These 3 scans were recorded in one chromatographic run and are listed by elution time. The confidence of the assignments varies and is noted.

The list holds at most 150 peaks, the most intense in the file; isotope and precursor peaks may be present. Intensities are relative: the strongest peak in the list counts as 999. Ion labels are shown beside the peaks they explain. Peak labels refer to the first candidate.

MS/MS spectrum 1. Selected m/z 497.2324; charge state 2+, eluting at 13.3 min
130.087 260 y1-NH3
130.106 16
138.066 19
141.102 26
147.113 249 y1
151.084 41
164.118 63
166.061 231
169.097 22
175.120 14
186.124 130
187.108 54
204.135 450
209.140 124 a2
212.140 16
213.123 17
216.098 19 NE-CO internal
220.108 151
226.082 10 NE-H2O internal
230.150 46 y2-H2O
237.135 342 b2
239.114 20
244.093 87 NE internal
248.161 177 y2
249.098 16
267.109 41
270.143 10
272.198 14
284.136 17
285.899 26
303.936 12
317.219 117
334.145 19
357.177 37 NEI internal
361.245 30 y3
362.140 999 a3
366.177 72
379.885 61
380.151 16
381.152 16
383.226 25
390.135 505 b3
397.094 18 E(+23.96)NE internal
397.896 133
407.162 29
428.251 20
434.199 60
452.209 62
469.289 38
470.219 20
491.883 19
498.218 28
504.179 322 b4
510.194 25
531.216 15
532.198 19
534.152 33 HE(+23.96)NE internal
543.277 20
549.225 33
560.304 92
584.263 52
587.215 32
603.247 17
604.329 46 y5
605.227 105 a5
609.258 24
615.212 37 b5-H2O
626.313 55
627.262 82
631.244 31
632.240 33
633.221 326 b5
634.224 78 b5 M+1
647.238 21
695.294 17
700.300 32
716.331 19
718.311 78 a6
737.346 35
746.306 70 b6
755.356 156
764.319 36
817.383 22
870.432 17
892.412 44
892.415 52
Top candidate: VHENEITK, carrying an aluminium ion in place of three protons (+23.958 Da) at an undetermined site
P(correct): 90%

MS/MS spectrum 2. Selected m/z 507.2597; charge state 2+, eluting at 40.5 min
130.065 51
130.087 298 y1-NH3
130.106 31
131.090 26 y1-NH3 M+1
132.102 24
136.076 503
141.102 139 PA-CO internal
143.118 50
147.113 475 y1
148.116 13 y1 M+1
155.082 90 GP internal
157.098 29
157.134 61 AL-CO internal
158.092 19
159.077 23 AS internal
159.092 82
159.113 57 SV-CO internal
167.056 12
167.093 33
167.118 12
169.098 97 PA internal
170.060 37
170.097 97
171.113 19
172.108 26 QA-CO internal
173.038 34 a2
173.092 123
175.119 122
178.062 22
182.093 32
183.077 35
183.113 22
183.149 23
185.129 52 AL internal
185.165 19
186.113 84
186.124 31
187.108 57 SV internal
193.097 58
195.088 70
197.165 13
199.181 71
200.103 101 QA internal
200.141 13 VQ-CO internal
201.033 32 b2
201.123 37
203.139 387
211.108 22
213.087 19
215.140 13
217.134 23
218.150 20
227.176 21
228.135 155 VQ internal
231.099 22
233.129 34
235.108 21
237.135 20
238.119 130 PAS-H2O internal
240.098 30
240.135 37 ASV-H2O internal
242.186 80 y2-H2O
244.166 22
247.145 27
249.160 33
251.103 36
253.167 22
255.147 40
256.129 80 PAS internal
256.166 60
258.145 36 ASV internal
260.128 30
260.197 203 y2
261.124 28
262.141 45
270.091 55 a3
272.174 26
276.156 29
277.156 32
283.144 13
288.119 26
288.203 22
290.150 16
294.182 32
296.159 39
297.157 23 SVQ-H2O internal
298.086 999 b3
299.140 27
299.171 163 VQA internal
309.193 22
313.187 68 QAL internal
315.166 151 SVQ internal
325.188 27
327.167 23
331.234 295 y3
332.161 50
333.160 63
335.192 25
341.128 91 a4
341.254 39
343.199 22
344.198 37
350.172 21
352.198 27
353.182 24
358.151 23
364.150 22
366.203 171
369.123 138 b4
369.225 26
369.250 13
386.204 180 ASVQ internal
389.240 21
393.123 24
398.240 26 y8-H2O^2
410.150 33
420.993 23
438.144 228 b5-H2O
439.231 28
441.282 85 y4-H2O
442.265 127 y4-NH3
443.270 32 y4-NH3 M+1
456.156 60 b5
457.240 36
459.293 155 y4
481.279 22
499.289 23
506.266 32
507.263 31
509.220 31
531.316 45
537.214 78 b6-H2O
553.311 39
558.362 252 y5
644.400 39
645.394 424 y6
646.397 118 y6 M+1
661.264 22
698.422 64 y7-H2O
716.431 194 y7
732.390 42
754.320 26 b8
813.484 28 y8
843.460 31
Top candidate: C(+39.99)GPASVQALK
P(correct): 75%

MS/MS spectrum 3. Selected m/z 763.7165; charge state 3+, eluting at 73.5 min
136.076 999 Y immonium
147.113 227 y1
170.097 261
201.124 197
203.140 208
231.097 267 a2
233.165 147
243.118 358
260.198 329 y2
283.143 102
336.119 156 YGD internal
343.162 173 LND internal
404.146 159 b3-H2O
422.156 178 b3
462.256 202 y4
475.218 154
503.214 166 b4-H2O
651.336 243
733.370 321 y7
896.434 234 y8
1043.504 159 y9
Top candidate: EEYVLNDIGVIFYGDVSDIK at M+1
P(correct): 85%

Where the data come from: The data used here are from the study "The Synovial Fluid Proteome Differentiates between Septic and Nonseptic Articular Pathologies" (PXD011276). The sample was prepared from Equus caballus. Digestion: trypsin. The peptides were measured on Q Exactive.